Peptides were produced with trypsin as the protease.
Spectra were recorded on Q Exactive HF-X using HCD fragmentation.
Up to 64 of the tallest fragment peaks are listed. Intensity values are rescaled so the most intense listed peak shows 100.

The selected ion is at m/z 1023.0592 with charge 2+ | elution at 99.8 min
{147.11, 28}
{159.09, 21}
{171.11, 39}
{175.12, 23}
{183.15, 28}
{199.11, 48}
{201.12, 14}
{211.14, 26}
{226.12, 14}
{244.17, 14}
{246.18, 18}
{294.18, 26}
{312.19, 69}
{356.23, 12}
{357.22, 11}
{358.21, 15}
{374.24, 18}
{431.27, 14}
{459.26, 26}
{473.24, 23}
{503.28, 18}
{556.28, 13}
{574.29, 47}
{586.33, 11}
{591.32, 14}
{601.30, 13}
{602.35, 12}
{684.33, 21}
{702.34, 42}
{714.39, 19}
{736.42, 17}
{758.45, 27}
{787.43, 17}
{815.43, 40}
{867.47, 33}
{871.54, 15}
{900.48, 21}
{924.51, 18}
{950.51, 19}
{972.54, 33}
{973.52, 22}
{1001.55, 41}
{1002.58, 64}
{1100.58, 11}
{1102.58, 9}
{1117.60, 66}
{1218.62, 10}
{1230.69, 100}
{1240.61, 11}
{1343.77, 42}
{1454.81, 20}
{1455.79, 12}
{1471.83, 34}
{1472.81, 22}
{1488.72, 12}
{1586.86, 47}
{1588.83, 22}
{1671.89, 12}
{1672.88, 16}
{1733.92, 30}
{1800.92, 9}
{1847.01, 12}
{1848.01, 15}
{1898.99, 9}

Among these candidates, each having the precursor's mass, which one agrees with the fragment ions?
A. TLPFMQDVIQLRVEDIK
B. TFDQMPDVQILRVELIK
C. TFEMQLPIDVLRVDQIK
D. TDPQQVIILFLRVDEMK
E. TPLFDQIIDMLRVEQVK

Which one? E, TPLFDQIIDMLRVEQVK.

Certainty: 0.99
Ion assignments: 1230.69 (y10), 312.19 (b3), 1117.60 (y9), 1002.58 (y8), 199.11 (b2), 1586.86 (y13), 574.29 (b5), 1343.77 (y11), 702.34 (b6), 815.43 (b7), 171.11 (a2), 1471.83 (y12), 867.47 (y14^2), 972.54 (y16^2), 1733.92 (y14), 147.11 (y1), 183.15 (PL-CO internal), 758.45 (y6), 294.18 (b3-H2O), 211.14 (PL internal), 459.26 (b4), 473.24 (PLFD internal), 684.33 (b6-H2O), 900.48 (b15^2), 1454.81 (y12-NH3), 246.18 (y2), 503.28 (y4), 374.24 (y3), 736.42 (y12^2), 787.43 (a7), 1672.88 (b14 M+1), 1848.01 (y15 M+1), 358.21 (PLF internal), 871.54 (y7), 431.27 (a4), 601.30 (PLFDQ internal), 556.28 (b5-H2O), 356.23 (y3-H2O), 1847.01 (y15), 1671.89 (b14), 602.35 (y5), 357.22 (y3-NH3), 1100.58 (y9-NH3), 1898.99 (b16)